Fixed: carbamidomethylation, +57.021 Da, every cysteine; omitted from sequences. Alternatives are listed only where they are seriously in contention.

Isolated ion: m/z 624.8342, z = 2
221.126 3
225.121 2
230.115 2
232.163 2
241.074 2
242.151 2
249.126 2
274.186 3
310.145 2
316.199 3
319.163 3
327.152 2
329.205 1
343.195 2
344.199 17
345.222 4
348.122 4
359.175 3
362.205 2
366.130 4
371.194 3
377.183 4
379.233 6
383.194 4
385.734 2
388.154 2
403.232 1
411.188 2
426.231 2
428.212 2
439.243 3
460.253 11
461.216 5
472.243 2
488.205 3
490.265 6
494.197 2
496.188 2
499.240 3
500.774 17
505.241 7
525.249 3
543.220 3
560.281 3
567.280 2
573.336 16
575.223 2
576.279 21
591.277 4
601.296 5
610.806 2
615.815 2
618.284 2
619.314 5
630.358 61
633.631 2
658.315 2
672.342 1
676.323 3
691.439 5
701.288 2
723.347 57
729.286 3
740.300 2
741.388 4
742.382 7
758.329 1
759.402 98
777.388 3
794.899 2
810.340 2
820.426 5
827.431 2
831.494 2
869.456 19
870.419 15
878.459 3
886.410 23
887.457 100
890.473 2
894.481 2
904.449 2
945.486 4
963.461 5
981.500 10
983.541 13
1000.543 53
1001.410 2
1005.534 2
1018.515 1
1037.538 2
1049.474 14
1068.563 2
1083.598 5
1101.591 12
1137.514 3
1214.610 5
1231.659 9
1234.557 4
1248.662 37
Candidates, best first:
1. FTIQEGLDAVR | secure
PTMs: none
Calculated monoisotopic mass: 1247.6510 Da
Error: +2.3 ppm
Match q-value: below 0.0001
Neutral mass: 1247.654 Da
Assigned peaks: y2 (274.19); y3 (345.22); y4 (460.25); y5 (573.34); y6 (630.36); y7 (759.40); y8 (887.46); y9 (1000.54); y9++ (500.77); y10 (1101.59); b2 (249.13); b3 (362.21); b4 (490.27); b5 (619.31); b6 (676.32); b8 (904.45); y7-H2O (741.39); y7-NH3 (742.38); y7-H2O++ (371.19); y8-H2O (869.46); y8-NH3 (870.42); y10-H2O (1083.60); b3-H2O (344.20); b5-H2O (601.30); b6-H2O (658.32); a2 (221.13); p (1248.66); int. IQ (242.15); int. TIQ (343.20); int. IQEG (428.21); int. TIQE (472.24)

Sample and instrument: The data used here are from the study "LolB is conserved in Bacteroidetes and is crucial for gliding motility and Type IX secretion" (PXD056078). The sample was obtained from Flavobacterium johnsoniae. Proteins were proteolysed with trypsin. Acquisition instrument: timsTOF Pro.